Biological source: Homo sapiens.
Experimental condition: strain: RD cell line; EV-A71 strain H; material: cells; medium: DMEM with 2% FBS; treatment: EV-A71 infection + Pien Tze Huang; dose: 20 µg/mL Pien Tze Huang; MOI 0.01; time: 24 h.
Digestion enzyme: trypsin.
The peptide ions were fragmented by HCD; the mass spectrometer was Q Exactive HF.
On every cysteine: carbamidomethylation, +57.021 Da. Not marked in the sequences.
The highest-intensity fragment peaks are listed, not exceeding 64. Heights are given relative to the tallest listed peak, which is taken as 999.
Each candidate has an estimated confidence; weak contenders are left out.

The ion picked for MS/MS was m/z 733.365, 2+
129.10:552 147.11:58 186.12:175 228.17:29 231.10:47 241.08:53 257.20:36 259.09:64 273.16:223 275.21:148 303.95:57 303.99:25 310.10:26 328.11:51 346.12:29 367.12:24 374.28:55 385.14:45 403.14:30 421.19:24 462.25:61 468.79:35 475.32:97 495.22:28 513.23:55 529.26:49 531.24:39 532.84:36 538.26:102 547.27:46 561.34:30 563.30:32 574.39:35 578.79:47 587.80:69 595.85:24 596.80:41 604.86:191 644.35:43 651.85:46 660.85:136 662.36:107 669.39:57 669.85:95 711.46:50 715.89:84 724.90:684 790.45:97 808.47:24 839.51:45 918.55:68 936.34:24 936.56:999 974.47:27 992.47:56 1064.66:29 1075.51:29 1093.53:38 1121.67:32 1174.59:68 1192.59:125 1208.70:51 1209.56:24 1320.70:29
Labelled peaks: nothing assigned
Putative IDs: unassigned
Neutral mass: 1464.715 Da
Some peaks fit a peptide that may have been co-isolated: EESGKPGAHVTVKK (2+), giving y1 147.11, b2 259.09, y2 275.21, b3 346.12, y3 374.28, b4 403.14, y4 475.32, b5 531.24, y5 574.39, y8 839.51, y9 936.56, b10 992.47, y10 1064.66, b11 1093.53, b12 1192.59